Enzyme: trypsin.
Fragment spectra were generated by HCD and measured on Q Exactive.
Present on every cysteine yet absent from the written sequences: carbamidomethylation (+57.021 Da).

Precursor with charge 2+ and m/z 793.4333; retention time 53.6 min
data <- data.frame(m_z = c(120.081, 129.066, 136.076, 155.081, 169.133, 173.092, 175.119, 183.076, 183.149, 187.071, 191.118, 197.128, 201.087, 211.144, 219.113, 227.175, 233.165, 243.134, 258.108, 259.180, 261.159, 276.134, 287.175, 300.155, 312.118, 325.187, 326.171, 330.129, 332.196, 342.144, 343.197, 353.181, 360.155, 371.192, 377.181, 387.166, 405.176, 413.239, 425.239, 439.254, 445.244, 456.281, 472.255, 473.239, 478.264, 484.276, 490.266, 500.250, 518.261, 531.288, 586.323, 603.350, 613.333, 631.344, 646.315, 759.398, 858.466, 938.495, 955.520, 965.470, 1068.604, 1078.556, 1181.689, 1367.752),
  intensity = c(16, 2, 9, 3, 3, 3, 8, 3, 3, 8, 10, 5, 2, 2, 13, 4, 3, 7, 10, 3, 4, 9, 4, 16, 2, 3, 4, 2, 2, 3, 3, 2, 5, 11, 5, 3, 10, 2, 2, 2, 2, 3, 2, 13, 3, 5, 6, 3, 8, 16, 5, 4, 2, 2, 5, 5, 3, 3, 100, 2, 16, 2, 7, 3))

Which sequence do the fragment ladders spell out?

The precursor appears at m/z 793.4333 with charge 2+; its neutral mass is 1584.852 Da.

y series read C-terminus first; origin at water plus a proton (19.018):
y1 175.119: +156.101 = R
y 531.288: +356.169 = an unread stretch
y 646.315: +115.027 = D
y 759.398: +113.083 = L/I
y 858.466: +99.068 = V
y 955.520: +97.054 = P
y 1068.604: +113.084 = L/I
y 1181.689: +113.085 = L/I
y 1367.752: +186.063 = a gap, perhaps W, or A + D, or E + G
Whole peptide (MH+) minus the last y ion: 218.11 = a gap, perhaps A + F

b series, N-terminal end first, starting from the mass of a proton (1.007):
b2 219.113: +218.106 = a gap, perhaps A + F
b3 276.134: +57.021 = G
b4 405.176: +129.042 = E
b5 518.261: +113.085 = L/I
b6 631.344: +113.083 = L/I

From these steps alone: <gap 218.106>GELLPVLD<gap 356.169>R. L stands for leucine or isoleucine, which have the same mass.

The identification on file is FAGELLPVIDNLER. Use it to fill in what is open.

218.106 Da is FA, whose residues add up to 218.106.
356.169 Da is NLE, whose residues add up to 356.170.
Whole peptide: calculated 1584.851 Da, measured 1584.852.

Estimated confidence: confident
Peaks accounted for: 175.119 y1; 531.288 y4; 646.315 y5; 759.398 y6; 858.466 y7; 955.520 y8; 478.264 y8(2+); 1068.604 y9; 1181.689 y10; 1367.752 y12; 219.113 b2; 276.134 b3; 405.176 b4; 518.261 b5; 631.344 b6; 938.495 y8-17; 387.166 b4-18; 500.250 b5-18; 613.333 b6-18; 191.118 a2; 377.181 a4; 490.266 a5; 603.350 a6; 129.066 internal AG; 169.133 internal PV-28; 183.149 internal LP-28; 187.071 internal GE; 197.128 internal PV; 211.144 internal LP; 227.175 internal LL; 243.134 internal EL; 258.108 internal AGE; 300.155 internal GEL; 371.192 internal AGEL; 413.239 internal GELL; 425.239 internal PVID; 120.081 immonium F